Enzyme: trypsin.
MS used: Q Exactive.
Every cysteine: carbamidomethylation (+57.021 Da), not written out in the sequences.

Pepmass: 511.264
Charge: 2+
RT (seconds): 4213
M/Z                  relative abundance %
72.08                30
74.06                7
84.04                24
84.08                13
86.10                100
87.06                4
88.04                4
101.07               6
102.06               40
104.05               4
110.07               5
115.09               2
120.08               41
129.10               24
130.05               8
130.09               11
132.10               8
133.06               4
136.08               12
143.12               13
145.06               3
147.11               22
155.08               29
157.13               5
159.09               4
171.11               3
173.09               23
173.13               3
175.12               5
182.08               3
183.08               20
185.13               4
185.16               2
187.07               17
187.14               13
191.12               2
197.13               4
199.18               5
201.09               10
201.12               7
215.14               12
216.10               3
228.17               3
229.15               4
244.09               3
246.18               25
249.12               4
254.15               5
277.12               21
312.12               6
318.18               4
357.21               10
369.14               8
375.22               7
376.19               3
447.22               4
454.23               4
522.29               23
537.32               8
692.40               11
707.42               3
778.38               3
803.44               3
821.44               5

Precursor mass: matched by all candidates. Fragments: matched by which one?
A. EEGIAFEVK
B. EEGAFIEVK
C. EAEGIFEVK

Selected: C, EAEGIFEVK.

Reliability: 99%
Matched peaks: 86.10 imm(L/I) | 120.08 imm(F) | 102.06 a(1)+ | 72.08 imm(V) | 246.18 y(2)+ | 84.04 imm(E-H2O) | 129.10 y(1)-H2O+ | 522.29 y(4)+ | 173.09 a(2)+ | 147.11 y(1)+ | 277.12 int(FE) | 183.08 b(2)-H2O+ | 187.07 int(EG) | 143.12 int(GI-CO) | 84.08 imm(K-NH3) | 692.40 y(6)+ | 130.09 y(1)-NH3+ | 357.21 y(3)-H2O+ | 201.09 b(2)+ | 369.14 b(4)-H2O+ | 375.22 y(3)+ | 312.12 b(3)-H2O+ | 821.44 y(7)+ | 249.12 int(FE-CO) | 229.15 y(2)-NH3+ | 318.18 int(GIF) | 447.22 int(EGIF) | 803.44 y(7)-H2O+ | 376.19 int(FEV) | 228.17 y(2)-H2O+ | 171.11 int(GI)